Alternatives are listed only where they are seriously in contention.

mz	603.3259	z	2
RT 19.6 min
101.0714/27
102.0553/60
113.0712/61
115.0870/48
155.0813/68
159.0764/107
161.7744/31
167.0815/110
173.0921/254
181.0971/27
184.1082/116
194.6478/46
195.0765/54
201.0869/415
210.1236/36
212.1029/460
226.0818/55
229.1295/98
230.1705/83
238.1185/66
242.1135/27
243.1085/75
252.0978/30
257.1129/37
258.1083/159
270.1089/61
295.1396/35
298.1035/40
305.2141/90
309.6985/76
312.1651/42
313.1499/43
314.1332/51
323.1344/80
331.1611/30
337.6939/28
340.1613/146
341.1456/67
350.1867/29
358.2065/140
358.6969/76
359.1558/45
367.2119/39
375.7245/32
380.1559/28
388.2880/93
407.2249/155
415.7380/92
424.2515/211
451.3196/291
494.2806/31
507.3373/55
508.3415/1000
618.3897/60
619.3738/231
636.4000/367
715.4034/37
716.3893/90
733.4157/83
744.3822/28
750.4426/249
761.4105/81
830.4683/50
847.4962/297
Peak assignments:
101.0714 → immonium Q
102.0553 → immonium E
159.0764 → internal GT
173.0921 → a2
184.1082 → internal PN-CO
201.0869 → b2
212.1029 → internal PN
243.1085 → internal NQ
258.1083 → b3
295.1396 → internal TPN-H2O
305.2141 → cleaved tag
313.1499 → internal TPN
331.1611 → a4
340.1613 → internal PNQ
341.1456 → b4-H2O
359.1558 → b4
367.2119 → y4-NH3^2
375.7245 → y4^2
415.7380 → y5-NH3^2
424.2515 → y5^2
451.3196 → y1
494.2806 → y7-H2O^2
508.3415 → y2
618.3897 → y3-H2O
619.3738 → y3-NH3
636.4000 → y3
733.4157 → y4-NH3
750.4426 → y4
830.4683 → y5-NH3
847.4962 → y5
ID: AEGTPNQGK(tmtpro) 99%
Chemical formula: C44[13C]7H85N13[15N]2O18 | Monoisotopic mass: 1204.6373 Da | Error: -0.0 ppm | Bonds covered: 7 of 8 | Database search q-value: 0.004 | Source protein: Ribosome-binding protein 1 (RRBP1, Q9P2E9) | Organism: Homo sapiens | Residues whose order the peaks leave open: A1-E2

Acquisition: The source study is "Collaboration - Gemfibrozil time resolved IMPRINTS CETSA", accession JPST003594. The material is from Homo sapiens. The sample: strain: PC3; fraction: 17. The proteins were cleaved with trypsin. Acquired on Q Exactive with HCD.